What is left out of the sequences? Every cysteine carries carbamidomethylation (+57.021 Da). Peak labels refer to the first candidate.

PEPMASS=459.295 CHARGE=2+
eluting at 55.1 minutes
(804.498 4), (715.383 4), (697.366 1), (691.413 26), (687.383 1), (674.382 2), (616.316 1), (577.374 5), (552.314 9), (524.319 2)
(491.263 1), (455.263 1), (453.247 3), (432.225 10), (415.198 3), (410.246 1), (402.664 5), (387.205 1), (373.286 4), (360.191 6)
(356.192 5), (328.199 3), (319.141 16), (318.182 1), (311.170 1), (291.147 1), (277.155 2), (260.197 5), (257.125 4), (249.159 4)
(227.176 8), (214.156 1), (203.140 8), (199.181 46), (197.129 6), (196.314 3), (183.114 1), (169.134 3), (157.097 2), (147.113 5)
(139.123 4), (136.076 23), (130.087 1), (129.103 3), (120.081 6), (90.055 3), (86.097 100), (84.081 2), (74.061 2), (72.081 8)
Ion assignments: 147.113 -> y1, 260.197 -> y2, 373.286 -> y3, 577.374 -> y5, 691.413 -> y6, 804.498 -> y7, 227.176 -> b2, 129.103 -> y1-H2O, 130.087 -> y1-NH3, 674.382 -> y6-NH3, 199.181 -> a2, 318.182 -> internal GFL, 319.141 -> internal NGF, 432.225 -> internal INGF, 84.081 -> K-NH3 immonium, 86.097 -> L/I immonium, 120.081 -> F immonium
Peptide call: LINGFLIK (confidence 99%)
PTMs: none | Elemental formula: C45H76N10O10 | Calculated mass: 916.5746 Da | Bonds covered: 6 of 7 | Source protein: Exocyst complex component Sec8 (SMACR_04404, A0A8S8ZPU4) | Protein positions: 954-961 | Taxon: Sordaria macrospora | Observed mass: 916.575 Da

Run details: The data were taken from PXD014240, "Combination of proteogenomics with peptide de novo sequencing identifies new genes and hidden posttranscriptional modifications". The biological material was derived from Sordaria macrospora. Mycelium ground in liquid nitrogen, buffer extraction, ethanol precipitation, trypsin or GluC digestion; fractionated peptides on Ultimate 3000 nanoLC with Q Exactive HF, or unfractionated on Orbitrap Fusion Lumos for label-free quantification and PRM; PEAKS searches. Experimental condition: strain: R19027 (wild type); genotype: wild type; genome: PRJNA391581; material: mycelium; time: 7 days; medium: BMM liquid medium; method: trypsin digestion, pH 8. Proteins were cut into peptides with trypsin.